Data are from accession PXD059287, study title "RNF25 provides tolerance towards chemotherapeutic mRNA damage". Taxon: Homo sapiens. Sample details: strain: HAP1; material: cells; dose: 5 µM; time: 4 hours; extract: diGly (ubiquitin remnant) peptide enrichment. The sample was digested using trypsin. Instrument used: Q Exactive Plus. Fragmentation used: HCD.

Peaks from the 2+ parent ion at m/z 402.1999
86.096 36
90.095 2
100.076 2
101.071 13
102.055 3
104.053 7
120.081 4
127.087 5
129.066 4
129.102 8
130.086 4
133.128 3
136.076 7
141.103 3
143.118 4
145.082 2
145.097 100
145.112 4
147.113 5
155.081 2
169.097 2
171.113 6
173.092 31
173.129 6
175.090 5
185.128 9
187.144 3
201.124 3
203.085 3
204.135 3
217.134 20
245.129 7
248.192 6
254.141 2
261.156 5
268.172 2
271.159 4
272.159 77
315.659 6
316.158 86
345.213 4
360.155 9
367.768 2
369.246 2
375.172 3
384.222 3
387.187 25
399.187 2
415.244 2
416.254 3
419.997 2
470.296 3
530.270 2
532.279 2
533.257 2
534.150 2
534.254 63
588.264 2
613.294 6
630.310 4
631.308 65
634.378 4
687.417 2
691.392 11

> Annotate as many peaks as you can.
185.13	y1
272.16	y2
387.19	y3
534.25	y4
631.31	y5
316.16	y5^2
173.09	b2
613.29	y5-H2O
155.08	b2-H2O
145.10	a2
141.10	internal AP-CO
169.10	internal AP
217.13	internal PF-CO
245.13	internal PF
360.16	internal PFD
120.08	Imm-F

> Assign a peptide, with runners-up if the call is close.
TAPFDSR[+10.0083] - high, 99%

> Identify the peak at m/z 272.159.
The ion at m/z 272.159 is y2, corresponding to the last 2 residues (SR), charge 1+.

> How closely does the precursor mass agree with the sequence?
We calculate m/z 402.1997, so the error is +0.4 ppm.

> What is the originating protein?
Cytochrome c oxidase subunit 6B1 (COX6B1, P14854), residues 14 to 20.